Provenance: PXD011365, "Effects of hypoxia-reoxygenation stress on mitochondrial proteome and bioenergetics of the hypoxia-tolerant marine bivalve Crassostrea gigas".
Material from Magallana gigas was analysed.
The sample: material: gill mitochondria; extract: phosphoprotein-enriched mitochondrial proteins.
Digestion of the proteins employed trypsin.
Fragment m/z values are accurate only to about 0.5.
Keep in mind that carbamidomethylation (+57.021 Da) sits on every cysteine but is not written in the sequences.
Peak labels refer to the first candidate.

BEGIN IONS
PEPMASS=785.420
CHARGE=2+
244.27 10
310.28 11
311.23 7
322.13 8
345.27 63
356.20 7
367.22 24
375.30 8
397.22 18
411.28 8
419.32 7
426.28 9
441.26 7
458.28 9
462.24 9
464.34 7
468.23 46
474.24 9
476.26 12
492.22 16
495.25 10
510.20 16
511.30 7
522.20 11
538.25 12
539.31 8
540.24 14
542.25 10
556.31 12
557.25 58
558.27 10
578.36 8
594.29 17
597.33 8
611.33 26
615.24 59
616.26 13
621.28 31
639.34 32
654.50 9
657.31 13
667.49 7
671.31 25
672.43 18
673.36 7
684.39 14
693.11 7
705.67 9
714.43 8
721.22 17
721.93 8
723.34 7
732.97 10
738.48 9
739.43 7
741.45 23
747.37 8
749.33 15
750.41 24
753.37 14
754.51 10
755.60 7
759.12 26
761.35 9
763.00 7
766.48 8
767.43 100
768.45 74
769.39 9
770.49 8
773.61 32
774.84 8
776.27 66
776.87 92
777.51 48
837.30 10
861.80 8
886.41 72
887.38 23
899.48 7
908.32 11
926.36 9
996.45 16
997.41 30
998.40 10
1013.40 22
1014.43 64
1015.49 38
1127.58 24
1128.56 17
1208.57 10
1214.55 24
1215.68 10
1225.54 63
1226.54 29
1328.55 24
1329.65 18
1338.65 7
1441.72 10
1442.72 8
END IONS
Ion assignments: y3+ = 345.27, y5+ = 557.25, y6+ = 671.31, y8+ = 886.41, y9+ = 1014.43, y10+ = 1127.58, y11+ = 1214.55, y12+ = 1328.55, y13+ = 1441.72, b3+ = 356.20, b5+ = 556.31, b6+ = 684.39, b8+ = 899.48, b9+ = 1013.40, b11+ = 1225.54, b12+ = 1338.65, y5-NH3+ = 540.24, y9-NH3+ = 997.41, b4-NH3+ = 426.28, b5-H2O+ = 538.25, b6-NH3+ = 667.49, b7-H2O+ = 767.43, b11-NH3+ = 1208.57, b9-NH3+ or y9-H2O+ = 996.45, precursor-H2O++ = 776.27, y5+ isotope = 558.27, y8+ isotope = 887.38, y9-NH3+ isotope = 998.40, y9+ isotope = 1015.49, y10+ isotope = 1128.56, y11+ isotope = 1215.68, b11+ isotope = 1226.54, y12+ isotope = 1329.65, y13+ isotope = 1442.72
Sequences that fit: {"KLNSLQTNNPDLGR": 0.99}
Explained intensity: 47%
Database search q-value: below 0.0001
From protein: Heat shock protein 75 kDa, mitochondrial (CGI_10024309, K1QDN1)